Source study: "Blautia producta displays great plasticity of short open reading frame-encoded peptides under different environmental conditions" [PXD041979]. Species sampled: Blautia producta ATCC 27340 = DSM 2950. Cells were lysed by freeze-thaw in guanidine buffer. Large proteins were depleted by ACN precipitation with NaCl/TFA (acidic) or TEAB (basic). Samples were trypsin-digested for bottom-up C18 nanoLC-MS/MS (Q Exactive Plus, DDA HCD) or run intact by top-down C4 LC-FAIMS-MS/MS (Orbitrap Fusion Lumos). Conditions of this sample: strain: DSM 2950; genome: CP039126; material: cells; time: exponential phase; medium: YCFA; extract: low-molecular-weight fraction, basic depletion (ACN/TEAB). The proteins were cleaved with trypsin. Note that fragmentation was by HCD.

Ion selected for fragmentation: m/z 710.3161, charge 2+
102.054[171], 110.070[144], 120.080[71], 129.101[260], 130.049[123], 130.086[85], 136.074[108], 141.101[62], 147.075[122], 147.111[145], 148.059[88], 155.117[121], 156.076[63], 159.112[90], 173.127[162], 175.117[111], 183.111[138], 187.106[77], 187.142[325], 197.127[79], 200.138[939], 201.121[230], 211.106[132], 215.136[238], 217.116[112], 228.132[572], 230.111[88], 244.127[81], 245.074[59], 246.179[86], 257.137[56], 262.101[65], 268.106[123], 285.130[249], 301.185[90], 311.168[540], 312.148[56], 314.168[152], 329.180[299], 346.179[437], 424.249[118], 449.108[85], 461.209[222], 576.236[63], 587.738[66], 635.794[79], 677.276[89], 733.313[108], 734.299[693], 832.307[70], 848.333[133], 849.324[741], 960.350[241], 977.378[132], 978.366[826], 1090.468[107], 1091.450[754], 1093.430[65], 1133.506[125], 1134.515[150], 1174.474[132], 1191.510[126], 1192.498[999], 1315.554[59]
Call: NLTLEDGTN[+0.9840]DGNR
Match probability: 90%
Close rivals: none
Chemical formula: C55H90N18O26
Backbone bonds with an ion: 10 of 12
Source protein: WxL domain-containing protein (GXM18_15590, A0ABX6JDN2)
Position in protein: 132-144
Protein's organism: Blautia producta
Explained peaks: 1192.498 is y11 | 200.138 is a2 | 978.366 is y9 | 1091.450 is y10 | 849.324 is y8 | 734.299 is y7 | 228.132 is b2 | 311.168 is b3-H2O | 346.179 is y3 | 187.142 is int. LT-CO | 329.180 is b3 | 960.350 is y9-H2O | 215.136 is int. LT | 461.209 is y4 | 102.054 is Imm-E | 211.106 is b2-NH3 | 424.249 is b4-H2O | 175.117 is y1 | 301.185 is a3 | 677.276 is y6 | 197.127 is int. LT-H2O | 832.307 is y8-NH3 | 576.236 is y5 | 245.074 is int. ED